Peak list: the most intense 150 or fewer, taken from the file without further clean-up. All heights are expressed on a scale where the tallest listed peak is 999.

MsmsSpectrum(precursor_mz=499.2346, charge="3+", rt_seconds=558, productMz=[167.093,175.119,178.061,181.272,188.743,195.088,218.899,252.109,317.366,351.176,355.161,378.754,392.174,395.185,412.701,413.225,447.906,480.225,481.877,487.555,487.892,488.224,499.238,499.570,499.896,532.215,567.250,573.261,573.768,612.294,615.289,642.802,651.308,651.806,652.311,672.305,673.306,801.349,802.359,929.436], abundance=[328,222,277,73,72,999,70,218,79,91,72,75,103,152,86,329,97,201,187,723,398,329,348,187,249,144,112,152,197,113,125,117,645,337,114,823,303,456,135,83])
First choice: GHGVTDKEGSDTHR (near certain, 99%)
Modified residues: none
Monoisotopic mass: 1494.6811 Da
Precursor error: +0.6 ppm
Share of listed intensity explained: 68%
From protein: Molybdopterin-guainine dinucleotide biosynthesis protein B (mobB, O67345)
Residues: 41-54
Protein's organism: Aquifex aeolicus
Neutral mass: 1494.682 Da
Matched peaks: 175.119 [y1], 413.225 [y3], 615.289 [y5], 672.305 [y6], 801.349 [y7], 929.436 [y8], 573.261 [y10++], 651.308 [y12++], 480.225 [y13+++], 195.088 [b2], 252.109 [b3], 351.176 [b4], 567.250 [b6], 412.701 [b8++], 392.174 [y7-H2O++], 642.802 [y12-NH3++], 167.093 [a2], 499.238 [prec+++], 499.570 [prec+++ M+1], 573.768 [y10++ M+1], 651.806 [y12++ M+1], 652.311 [y12++ M+2], 673.306 [y6 M+1], 802.359 [y7 M+1]

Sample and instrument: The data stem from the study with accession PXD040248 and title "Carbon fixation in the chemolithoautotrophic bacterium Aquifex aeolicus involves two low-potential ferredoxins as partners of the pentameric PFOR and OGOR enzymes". This one is from Aquifex aeolicus. Cells lysed, total soluble and membrane proteins solubilised in 5% SDS, trypsin digested on S-Trap micro columns; nano-LC C18 (EASY-spray) on Q Exactive Plus, top-10 data-dependent acquisition, Proteome Discoverer/Sequest search. Recorded for this sample: strain: VF5; material: cells; medium: SME mineral medium with H2/CO2 and thiosulfate; time: late exponential phase; extract: soluble fraction. For digestion, trypsin was used. Fragmentation mode: HCD.